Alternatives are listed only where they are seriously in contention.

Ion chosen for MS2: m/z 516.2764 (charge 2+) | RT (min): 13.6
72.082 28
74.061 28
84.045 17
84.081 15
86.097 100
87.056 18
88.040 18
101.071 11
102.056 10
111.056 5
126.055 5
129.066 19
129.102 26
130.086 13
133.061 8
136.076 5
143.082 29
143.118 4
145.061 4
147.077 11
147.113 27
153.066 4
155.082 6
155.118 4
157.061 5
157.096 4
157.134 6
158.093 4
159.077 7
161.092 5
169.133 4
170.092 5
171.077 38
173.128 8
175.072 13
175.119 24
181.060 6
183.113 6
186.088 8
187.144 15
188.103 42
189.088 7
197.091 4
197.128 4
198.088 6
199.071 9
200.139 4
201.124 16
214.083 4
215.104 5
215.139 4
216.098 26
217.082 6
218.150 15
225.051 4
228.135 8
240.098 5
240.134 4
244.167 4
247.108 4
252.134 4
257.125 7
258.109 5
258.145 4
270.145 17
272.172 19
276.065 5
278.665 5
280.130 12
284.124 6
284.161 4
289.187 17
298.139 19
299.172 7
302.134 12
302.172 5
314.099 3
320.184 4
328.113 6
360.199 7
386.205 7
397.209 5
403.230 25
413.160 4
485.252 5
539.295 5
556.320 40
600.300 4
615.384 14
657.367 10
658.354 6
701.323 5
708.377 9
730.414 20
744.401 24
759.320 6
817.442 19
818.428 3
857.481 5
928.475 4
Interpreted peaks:
- y1, 175.119
- y3, 360.199
- y5, 556.320
- y5^2, 278.665
- y6, 657.367
- y7, 744.401
- y8, 857.481
- b2, 175.072
- y1-NH3, 158.093
- y5-NH3, 539.295
- y6-H2O^2, 320.184
- b2-H2O, 157.061
- b3-H2O, 270.145
- a2, 147.077
- internal-LST-H2O, 284.161
- internal-LST, 302.172
- immonium V, 72.082
- immonium T, 74.061
- immonium Q-NH3, 84.045
- immonium L/I, 86.097
- immonium Q, 101.071
Potential peptides:
* SSLSTPVGQR (near certain, 99%)
Mods: none; Formula: C42H74N14O16; Calculated mass: 1030.5407 Da; Bond coverage: 6 of 9; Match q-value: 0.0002; From protein: Trafficking protein particle complex 12 (TRAPPC12, A0ABI7VQ63); Location: 318-327; Measured neutral mass: 1030.538 Da; Residues whose order the peaks leave open: P6-V7, G8-Q9

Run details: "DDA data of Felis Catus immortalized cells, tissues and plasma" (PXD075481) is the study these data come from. Source organism: Felis catus. Conditions of this sample: material: brain tissue; health: healthy. Enzymatic digestion was performed using trypsin. Instrument used: Q Exactive HF. Fragmentation used: HCD.